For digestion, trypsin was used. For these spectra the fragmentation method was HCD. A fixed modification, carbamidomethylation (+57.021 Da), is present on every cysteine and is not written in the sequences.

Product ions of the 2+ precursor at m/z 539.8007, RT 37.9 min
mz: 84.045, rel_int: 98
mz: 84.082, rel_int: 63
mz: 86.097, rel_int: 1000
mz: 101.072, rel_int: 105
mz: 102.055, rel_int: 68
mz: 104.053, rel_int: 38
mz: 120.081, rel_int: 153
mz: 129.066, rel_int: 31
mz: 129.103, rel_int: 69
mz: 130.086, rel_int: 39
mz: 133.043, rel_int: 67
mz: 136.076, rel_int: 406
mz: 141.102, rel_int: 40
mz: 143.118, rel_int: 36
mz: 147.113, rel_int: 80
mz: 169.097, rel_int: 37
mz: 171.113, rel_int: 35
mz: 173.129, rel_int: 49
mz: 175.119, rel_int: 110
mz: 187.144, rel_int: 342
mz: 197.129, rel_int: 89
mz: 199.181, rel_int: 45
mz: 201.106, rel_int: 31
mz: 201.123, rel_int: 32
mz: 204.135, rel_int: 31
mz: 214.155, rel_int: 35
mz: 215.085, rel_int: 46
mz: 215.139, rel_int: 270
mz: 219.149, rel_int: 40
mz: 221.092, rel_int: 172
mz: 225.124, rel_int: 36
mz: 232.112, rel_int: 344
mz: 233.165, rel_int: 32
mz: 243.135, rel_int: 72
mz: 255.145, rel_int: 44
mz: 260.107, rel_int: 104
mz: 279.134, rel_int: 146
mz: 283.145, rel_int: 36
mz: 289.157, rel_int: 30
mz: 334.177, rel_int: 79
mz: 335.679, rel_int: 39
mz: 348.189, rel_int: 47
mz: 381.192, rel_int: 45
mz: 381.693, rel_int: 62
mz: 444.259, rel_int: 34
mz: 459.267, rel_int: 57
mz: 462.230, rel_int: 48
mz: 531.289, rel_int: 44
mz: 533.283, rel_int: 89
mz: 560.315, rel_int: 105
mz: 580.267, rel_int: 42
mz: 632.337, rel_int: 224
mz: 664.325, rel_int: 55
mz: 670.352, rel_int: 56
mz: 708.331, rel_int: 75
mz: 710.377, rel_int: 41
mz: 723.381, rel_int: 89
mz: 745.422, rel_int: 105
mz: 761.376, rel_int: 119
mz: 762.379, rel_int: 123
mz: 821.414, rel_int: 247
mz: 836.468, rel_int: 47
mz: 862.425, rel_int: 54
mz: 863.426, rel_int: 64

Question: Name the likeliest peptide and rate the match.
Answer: YGLIGLNGSGK
Confidence: 99%

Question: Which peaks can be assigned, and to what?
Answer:
147.113	y1
204.135	y2
348.189	y4
462.230	y5
632.337	y7
745.422	y8
221.092	b2
334.177	b3
129.103	y1-H2O
130.086	y1-NH3
531.289	prec-NH3++
84.082	Imm-K-NH3
86.097	Imm-L/I
136.076	Imm-Y
Likely interfering peptide: ELLYTGNLR, 2+, precursor 539.80. Ions: y1 175.119, b2 243.135, y4 459.267, y5 560.315, y6 723.381, y7 836.468